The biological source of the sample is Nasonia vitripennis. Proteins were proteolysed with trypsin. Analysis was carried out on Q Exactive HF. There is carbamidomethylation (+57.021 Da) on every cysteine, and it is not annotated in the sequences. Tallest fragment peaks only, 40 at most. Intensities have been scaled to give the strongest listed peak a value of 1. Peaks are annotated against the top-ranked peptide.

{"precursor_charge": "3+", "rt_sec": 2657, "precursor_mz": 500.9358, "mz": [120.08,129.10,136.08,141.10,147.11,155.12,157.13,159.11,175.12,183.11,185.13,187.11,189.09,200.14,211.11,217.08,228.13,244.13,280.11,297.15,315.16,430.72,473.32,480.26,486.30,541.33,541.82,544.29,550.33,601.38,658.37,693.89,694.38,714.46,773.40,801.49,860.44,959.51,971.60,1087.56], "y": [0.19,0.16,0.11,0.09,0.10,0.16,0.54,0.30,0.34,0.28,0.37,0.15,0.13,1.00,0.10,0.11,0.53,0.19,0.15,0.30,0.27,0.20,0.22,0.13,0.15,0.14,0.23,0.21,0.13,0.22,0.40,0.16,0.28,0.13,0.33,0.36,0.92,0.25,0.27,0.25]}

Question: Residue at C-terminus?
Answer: The residue is arginine (R).

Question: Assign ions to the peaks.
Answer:
| m/z | ion |
|---|---|
| 175.12 | y1+ +R |
| 773.40 | y7+ |
| 860.44 | y8+ +S |
| 430.72 | y8++ |
| 959.51 | y9+ +V |
| 480.26 | y9++ |
| 1087.56 | y11+ +GA |
| 544.29 | y11++ |
| 693.89 | y14++ +LSV |
| 228.13 | b2+ +NL |
| 315.16 | b3+ +S |
| 211.11 | b2-NH3+ |
| 297.15 | b3-H2O+ |
| 200.14 | a2+ |
| 159.11 | internal SV-CO |
| 187.11 | internal SV |
| 244.13 | internal SVG |
| 120.08 | imm F |

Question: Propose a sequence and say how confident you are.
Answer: NLSVGAVSGGTHFVR (99%)